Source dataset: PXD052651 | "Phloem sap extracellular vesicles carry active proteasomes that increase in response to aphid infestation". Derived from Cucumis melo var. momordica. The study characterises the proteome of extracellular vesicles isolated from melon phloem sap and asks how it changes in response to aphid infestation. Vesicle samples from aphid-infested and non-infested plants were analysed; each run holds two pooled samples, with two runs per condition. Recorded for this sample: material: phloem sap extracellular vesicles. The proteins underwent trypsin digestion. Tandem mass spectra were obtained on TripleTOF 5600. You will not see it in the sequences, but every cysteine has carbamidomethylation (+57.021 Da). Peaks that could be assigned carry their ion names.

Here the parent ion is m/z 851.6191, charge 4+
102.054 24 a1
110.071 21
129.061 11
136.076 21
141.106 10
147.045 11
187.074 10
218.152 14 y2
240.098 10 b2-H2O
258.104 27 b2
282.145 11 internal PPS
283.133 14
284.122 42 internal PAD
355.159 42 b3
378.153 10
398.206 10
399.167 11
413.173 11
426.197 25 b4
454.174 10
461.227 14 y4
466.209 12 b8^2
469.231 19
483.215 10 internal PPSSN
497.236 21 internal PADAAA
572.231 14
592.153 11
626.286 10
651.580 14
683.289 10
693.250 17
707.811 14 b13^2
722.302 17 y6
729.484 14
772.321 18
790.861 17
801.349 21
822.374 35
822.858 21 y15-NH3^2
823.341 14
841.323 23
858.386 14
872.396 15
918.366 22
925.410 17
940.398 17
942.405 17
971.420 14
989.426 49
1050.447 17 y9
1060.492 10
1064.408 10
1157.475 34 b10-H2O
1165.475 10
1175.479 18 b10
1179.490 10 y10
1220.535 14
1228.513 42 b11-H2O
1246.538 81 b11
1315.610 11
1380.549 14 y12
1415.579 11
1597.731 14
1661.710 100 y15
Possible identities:
* EQPAKM(+15.99)ETDEAPADAAAPPSSNENDVNM(+15.99)QDAK - 90%
Elemental formula: C136H215N39O59S2; Monoisotopic mass: 3402.4464 Da; Matched intensity: 50%; Bonds covered: 14 of 31; From protein: Heat shock 70 kDa protein 15-like (E5676_scaffold347G002400, A0A5D3BXZ3); Residues: 509-540; Species: Cucumis melo; Observed mass: 3402.447 Da